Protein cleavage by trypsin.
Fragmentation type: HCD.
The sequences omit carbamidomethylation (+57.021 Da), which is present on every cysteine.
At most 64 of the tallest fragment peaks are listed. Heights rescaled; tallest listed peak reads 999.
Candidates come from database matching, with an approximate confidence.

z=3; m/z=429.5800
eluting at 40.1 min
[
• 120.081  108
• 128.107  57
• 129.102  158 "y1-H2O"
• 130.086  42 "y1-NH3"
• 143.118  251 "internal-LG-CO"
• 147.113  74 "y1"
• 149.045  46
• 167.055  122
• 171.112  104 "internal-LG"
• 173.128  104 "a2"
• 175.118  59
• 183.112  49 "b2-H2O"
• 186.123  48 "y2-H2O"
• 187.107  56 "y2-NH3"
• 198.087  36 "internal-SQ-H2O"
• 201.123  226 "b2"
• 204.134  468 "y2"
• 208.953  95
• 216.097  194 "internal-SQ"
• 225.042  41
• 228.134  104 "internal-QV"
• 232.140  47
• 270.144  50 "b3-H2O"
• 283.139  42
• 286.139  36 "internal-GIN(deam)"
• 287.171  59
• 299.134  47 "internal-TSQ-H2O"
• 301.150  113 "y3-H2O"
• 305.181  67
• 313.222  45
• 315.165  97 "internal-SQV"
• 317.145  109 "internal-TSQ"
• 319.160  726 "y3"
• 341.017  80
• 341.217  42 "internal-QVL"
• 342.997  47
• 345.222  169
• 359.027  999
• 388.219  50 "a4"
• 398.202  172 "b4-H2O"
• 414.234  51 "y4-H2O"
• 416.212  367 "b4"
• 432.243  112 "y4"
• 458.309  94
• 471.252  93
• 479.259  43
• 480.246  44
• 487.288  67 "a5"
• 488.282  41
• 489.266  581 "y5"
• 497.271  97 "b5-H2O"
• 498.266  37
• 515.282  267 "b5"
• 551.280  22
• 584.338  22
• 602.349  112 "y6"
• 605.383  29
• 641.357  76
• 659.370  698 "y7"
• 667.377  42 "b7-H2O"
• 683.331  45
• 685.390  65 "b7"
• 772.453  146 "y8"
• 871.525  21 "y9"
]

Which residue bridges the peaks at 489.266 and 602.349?
The two peaks differ by 113.083; this matches leucine or isoleucine (L/I), residue mass 113.084.

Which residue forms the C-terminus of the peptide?
K, that is, lysine.

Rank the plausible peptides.
VTSQVLGLGIN(deam)GK (high)

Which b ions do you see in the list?
b2, b4, b5 and b7.

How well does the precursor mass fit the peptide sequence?
A theoretical m/z of 429.5820 puts the error at -4.7 ppm.

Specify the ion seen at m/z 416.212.
Peak at m/z 416.212, assigned b4: the first 4 residues (VTSQ), charge 1+.

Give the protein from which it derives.
MAP kinase-activated protein kinase 2 (MAPKAPK2, P49137), residues 65 to 77.